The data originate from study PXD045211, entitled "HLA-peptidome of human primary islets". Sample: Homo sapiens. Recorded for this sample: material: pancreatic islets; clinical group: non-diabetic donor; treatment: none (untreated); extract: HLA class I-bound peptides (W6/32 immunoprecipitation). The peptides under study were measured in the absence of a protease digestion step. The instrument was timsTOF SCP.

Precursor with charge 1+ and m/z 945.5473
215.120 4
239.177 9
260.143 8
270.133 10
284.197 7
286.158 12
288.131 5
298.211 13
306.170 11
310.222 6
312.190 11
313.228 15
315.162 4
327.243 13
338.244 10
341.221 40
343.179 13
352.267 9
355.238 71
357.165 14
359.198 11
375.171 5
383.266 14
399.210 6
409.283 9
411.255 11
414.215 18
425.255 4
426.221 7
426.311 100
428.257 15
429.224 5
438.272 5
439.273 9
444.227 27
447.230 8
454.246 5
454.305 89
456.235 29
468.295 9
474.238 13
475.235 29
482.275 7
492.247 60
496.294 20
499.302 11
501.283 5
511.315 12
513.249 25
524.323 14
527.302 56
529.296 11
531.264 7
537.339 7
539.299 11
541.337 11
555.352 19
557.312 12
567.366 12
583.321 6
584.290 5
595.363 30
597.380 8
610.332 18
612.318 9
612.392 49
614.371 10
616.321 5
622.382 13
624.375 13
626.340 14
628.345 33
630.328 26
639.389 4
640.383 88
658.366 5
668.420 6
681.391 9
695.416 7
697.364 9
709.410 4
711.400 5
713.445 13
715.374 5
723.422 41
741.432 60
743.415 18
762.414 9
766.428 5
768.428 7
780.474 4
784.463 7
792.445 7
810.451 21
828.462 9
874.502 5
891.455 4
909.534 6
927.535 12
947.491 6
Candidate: ALLGVWTSV - 99%
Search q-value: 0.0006
From protein: Aspartyl/asparaginyl beta-hydroxylase (ASPH, Q12797)
Position in protein: 62-70
Organism: Homo sapiens
Neutral mass: 944.540 Da
Stretches of unproven order: none
Annotation: 284.197 internal LLG | 298.211 b3 | 306.170 y3 | 327.243 a4 | 343.179 internal GVW | 355.238 b4 | 375.171 internal WTS | 383.266 internal LLGV | 426.311 a5 | 444.227 internal GVWT | 454.305 b5 | 474.238 y4-H2O | 492.247 y4 | 612.392 a6 | 622.382 b6-H2O | 630.328 y6-H2O | 640.383 b6 | 713.445 a7 | 723.422 b7-H2O | 741.432 b7 | 743.415 y7-H2O | 810.451 b8-H2O | 828.462 b8 | 874.502 y8 | 927.535 precursor-H2O